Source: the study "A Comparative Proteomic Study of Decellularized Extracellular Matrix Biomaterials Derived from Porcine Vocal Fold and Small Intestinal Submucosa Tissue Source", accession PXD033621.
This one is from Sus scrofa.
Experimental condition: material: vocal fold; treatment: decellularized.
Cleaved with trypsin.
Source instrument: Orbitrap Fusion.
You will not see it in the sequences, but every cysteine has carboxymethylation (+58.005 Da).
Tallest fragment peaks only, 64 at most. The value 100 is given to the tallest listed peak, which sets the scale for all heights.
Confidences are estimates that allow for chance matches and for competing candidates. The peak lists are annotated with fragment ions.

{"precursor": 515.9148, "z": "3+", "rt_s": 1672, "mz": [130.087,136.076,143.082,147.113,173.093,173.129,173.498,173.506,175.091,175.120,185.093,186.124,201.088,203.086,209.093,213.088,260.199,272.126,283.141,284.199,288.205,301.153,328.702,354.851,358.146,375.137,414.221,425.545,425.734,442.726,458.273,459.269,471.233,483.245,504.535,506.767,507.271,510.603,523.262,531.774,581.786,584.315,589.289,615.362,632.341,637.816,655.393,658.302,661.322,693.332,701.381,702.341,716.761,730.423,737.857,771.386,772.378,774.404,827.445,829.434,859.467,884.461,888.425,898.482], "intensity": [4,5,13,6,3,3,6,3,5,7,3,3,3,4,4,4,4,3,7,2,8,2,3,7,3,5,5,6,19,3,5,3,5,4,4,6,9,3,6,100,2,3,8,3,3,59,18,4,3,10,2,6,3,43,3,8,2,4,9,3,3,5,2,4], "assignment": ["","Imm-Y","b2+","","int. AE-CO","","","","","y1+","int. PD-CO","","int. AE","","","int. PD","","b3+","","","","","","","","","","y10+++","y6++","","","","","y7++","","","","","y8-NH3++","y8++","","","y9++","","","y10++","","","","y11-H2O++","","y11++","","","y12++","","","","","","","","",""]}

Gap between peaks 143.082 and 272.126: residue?
The distance between the peaks is 129.044, which fits the residue mass of glutamate (E), 129.043.

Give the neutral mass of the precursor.
Neutral mass = 3 × (m/z − 1.00728) = 1544.723 Da.

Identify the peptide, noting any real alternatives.
1) AAEPDPDYENLRR [high]